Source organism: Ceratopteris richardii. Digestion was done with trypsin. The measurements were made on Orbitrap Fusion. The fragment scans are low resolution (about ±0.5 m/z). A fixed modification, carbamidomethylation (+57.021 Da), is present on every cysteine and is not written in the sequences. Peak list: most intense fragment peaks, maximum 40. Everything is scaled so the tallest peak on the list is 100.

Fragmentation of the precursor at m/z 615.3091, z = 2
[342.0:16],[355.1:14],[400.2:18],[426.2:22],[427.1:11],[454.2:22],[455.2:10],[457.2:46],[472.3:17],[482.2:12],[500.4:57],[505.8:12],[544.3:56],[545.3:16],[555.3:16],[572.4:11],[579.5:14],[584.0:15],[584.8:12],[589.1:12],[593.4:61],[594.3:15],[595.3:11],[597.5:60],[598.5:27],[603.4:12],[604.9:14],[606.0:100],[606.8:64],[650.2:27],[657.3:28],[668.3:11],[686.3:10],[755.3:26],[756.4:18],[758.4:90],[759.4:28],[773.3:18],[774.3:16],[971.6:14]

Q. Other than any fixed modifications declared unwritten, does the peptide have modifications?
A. None.

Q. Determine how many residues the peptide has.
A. Its length is 12 residues.

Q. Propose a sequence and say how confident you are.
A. EENVTLSGPGAR
Reliability: 99%
Other possibilities: n/a

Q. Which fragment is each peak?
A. 355.1 (b3-H2O) | 400.2 (y4) | 454.2 (b4-H2O) | 457.2 (y5) | 472.3 (b4) | 544.3 (y6) | 545.3 (y6+i) | 555.3 (b5-H2O) | 606.0 (precursor-H2O^2) | 657.3 (y7) | 668.3 (b6-H2O) | 686.3 (b6) | 755.3 (b7-H2O) | 758.4 (y8) | 759.4 (y8+i) | 773.3 (b7) | 971.6 (y10)

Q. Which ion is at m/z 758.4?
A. At m/z 758.4 the ion is y8, which denotes the last 8 residues (TLSGPGAR), charge 1+.

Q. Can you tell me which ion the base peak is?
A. Peak m/z 606.0 -> precursor-H2O^2: the whole peptide after loss of water.